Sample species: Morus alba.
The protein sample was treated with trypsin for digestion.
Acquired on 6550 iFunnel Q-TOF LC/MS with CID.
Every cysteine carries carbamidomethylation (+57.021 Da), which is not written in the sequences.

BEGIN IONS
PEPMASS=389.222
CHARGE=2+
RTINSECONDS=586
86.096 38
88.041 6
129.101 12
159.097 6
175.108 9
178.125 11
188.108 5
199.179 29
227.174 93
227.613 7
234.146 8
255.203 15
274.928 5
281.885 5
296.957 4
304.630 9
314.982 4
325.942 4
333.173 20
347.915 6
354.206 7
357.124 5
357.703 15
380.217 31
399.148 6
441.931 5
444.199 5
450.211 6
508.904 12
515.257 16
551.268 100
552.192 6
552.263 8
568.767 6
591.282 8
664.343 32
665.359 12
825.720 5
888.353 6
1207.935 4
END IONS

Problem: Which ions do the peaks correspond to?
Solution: {"y2 +SK": 234.146, "y4 +SE": 450.211, "y5 +T": 551.268, "y6 +L": 664.343, "b2 +IL": 227.174, "y1-H2O": 129.101, "a2": 199.179, "parent-H2O^2": 380.217, "immonium L/I": 86.096}

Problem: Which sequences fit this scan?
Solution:
- ILTSESK 0.85

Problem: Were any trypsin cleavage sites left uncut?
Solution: None present.